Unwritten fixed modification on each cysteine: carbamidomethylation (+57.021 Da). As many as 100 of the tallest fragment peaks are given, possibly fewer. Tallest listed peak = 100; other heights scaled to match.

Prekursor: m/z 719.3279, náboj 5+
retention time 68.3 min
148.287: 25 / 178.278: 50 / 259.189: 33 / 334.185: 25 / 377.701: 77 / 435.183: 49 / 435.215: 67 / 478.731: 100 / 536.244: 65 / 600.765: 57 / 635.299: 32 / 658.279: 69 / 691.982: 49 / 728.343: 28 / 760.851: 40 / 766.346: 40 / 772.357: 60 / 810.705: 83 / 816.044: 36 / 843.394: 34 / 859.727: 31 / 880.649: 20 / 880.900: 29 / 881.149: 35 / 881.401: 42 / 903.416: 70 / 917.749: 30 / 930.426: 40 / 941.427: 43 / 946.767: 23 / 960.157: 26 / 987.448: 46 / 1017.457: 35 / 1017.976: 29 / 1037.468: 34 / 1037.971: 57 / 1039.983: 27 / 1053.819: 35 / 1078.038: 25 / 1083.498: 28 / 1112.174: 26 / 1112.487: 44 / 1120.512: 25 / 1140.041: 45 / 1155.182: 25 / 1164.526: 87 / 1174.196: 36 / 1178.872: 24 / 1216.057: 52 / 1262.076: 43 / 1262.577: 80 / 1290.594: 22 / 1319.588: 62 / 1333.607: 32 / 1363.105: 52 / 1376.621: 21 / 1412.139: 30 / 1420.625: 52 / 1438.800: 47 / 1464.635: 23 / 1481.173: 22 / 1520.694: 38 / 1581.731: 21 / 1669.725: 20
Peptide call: GEGSSSLHASSFTPGTSPTSVSSLDEDSDSSPSHKK, 0.99
Error: -1.5 ppm
Share of listed intensity explained: 68%
Bonds covered: 20 of 35
From protein: Protein piccolo (Pclo, Q9QYX7)
Order taken from the database: G1-S5, S6-L7, T13-T16, S17-T19, S20-S22, S31-H34
Peak identities: 259.189 (z2); 334.185 (z6++); 377.701 (z7++); 435.215 (z8++); 478.731 (z9++); 536.244 (z10++); 600.765 (z11++); 658.279 (z12++); 1037.468 (z20++); 691.982 (z20+++); 810.705 (z24+++); 859.727 (z25+++); 917.749 (z27+++); 941.427 (z28+++); 1053.819 (z31+++); 435.183 (c5); 635.299 (c7); 772.357 (c8); 843.394 (c9); 930.426 (c10); 1017.457 (c11); 1164.526 (c12); 1520.694 (c16); 760.851 (c16++); 903.416 (c19++); 1039.983 (c22++); 1083.498 (c23++); 1140.041 (c24++); 1262.076 (c26++); 1319.588 (c27++); 1363.105 (c28++); 1420.625 (c29++); 1112.487 (c34+++); 1155.182 (c35+++); 1037.971 (z20++ isotope); 1262.577 (c26++ isotope)

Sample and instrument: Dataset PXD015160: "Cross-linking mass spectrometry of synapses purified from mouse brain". The sample was prepared from Mus musculus. Experimental condition: material: hippocampal synaptosomes; treatment: DSSO cross-linking. The sample was digested using trypsin. Instrument: LTQ Orbitrap, ETD.